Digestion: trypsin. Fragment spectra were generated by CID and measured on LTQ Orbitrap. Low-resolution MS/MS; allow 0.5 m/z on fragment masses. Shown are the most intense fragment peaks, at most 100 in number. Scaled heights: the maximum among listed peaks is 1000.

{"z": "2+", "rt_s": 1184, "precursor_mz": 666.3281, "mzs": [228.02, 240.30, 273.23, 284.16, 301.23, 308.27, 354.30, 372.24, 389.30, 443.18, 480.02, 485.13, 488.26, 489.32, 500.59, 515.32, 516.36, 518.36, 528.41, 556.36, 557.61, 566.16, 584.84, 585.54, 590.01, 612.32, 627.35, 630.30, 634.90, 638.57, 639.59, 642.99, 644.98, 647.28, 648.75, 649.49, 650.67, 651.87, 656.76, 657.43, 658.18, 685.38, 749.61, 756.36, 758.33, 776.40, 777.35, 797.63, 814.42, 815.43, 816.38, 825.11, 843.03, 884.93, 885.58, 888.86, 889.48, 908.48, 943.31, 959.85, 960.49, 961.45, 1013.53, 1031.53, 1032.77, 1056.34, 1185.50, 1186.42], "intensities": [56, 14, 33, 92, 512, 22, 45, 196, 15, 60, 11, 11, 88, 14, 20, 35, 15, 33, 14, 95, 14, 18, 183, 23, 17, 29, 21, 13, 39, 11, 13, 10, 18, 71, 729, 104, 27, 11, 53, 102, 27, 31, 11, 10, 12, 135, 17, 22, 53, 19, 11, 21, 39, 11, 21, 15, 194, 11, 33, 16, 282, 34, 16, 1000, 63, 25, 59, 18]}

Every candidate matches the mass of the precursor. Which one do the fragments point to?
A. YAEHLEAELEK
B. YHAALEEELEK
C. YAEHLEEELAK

Which one? B, YHAALEEELEK.

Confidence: almost certain, 99%
Marked peaks:
1031.53 y9
301.23 b2
960.49 y8
372.24 b3
889.48 y7
584.84 y10++
776.40 y6
657.43 precursor-H2O++
556.36 b5
284.16 b2-NH3
647.28 y5
443.18 b4
1185.50 b10
814.42 b7
354.30 b3-H2O
961.45 y8 iso1
518.36 y4
273.23 a2
943.31 b8
685.38 b6
815.43 b7 iso1
1186.42 b10 iso1
777.35 y6 iso1
389.30 y3